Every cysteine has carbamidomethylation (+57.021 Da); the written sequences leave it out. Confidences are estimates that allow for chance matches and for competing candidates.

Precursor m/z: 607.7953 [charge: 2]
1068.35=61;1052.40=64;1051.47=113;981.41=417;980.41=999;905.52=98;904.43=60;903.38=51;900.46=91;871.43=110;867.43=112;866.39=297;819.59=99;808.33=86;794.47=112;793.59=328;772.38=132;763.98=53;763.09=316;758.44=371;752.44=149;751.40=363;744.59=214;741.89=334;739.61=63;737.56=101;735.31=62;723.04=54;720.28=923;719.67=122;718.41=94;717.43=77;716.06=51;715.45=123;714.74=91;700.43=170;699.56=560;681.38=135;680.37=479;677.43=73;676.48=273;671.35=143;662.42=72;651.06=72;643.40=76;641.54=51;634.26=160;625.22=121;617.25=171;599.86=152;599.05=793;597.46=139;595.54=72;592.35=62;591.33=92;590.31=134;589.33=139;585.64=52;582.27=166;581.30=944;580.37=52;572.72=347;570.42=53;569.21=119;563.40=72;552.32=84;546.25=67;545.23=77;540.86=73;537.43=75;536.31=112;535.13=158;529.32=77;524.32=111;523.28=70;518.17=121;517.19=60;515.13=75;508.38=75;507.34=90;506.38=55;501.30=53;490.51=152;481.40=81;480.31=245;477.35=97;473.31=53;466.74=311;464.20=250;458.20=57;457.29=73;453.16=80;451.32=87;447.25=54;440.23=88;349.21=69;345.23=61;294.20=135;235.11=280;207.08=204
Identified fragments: y2 294.20 | y3 480.31 | y4 581.30 | y5 680.37 | y6 751.40 | y7 866.39 | y8 980.41 | y9 1051.47 | b2 235.11 | b3 349.21 | b4 464.20 | b5 535.13 | b6 634.26 | b7 735.31 | b9 1068.35 | y5-18 662.42 | b4-17 447.25 | b5-18 517.19 | b5-17 518.17 | b6-17 617.25 | b7-18 717.43 | b8-18 903.38 | b8-17 904.43 | a2 207.08 | parent-18^2+ 599.05 | y3 M+1 481.40 | y4 M+1 582.27 | y5 M+1 681.38 | y6 M+1 752.44 | y7 M+1 867.43 | y8 M+1 981.41 | y9 M+1 1052.40
Assignment: YANDAVTWFK [near certain]
Mods: none
Formula: C58H79N13O16
Monoisotopic mass: 1213.5768 Da
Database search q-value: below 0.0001

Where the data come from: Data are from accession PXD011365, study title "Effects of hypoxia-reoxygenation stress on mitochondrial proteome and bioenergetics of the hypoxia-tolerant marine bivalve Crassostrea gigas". Sample: Magallana gigas. Experimental condition: material: gill mitochondria; extract: phosphoprotein-enriched mitochondrial proteins. The protein sample was treated with trypsin for digestion. Fragments were measured at unit resolution, so match them within 0.5 m/z.